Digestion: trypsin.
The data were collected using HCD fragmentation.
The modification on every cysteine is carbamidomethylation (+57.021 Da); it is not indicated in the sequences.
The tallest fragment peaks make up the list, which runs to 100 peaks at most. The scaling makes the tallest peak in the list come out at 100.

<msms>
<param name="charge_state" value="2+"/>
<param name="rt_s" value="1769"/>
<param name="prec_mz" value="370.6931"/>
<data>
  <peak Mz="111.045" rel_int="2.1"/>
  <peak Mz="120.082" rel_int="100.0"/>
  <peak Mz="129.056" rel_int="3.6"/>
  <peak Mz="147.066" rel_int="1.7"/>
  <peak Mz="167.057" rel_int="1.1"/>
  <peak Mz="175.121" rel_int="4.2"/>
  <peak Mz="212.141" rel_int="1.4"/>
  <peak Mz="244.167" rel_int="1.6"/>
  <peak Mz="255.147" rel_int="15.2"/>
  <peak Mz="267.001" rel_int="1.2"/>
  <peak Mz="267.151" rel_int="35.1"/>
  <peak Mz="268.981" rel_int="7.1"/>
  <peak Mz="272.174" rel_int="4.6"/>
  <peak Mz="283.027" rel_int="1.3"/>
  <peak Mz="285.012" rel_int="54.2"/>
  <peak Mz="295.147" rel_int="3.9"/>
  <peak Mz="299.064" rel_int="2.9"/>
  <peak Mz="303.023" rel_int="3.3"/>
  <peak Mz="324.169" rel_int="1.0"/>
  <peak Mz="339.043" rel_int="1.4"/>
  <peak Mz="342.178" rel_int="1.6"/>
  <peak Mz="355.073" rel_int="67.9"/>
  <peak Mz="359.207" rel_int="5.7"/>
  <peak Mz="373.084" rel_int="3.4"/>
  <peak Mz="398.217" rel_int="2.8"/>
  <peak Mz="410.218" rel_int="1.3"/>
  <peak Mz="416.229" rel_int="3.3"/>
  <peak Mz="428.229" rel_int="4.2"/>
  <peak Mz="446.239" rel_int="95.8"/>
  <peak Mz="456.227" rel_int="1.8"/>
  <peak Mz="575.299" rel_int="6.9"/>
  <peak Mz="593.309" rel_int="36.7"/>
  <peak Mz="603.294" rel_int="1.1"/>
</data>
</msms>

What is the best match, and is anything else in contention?
FFSSPR - 0.99

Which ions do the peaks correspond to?
120.082,imm(F)
446.239,y4
593.309,y5
267.151,a2
255.147,y2-17
575.299,y5-18
359.207,y3
272.174,y2
175.121,y1
428.229,y4-18
295.147,b2
342.178,y3-17